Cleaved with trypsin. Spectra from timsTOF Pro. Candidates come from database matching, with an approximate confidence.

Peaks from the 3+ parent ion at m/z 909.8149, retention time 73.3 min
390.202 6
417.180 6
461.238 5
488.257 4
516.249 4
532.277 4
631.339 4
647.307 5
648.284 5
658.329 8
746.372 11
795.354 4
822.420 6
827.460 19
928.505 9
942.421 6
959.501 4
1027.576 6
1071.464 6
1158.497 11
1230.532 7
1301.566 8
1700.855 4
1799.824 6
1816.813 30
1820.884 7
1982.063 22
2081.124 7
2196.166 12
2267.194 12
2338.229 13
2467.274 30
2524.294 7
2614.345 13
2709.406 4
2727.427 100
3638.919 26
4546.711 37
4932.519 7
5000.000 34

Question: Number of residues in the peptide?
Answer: A total of 25 residues.

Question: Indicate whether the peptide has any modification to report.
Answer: Modifications to report: none.

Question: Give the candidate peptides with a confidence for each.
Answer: IFEAADVPLKWESVDVTPVKSPDGK
Match probability: 99%

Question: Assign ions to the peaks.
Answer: 631.34 y6; 827.46 y8 +PV; 928.51 y9 +T; 1027.58 y10 +V; 822.42 y15 2+; 1982.06 y18 +PLK; 2081.12 y19 +V; 2196.17 y20 +D; 2267.19 y21 +A; 2338.23 y22 +A; 2467.27 y23 +E; 2614.35 y24 +F; 390.20 b3 +IFE; 461.24 b4 +A; 532.28 b5 +A; 647.31 b6 +D; 746.37 b7 +V; 1700.86 b15; 2524.29 b23; 2727.43 precursor
Probably co-isolated: IGMDVAASEFFDEQEK [z=2] - 417.18 b4; 516.25 b5; 648.28 y5; 795.35 y6; 942.42 y7; 1071.46 y8; 1158.50 y9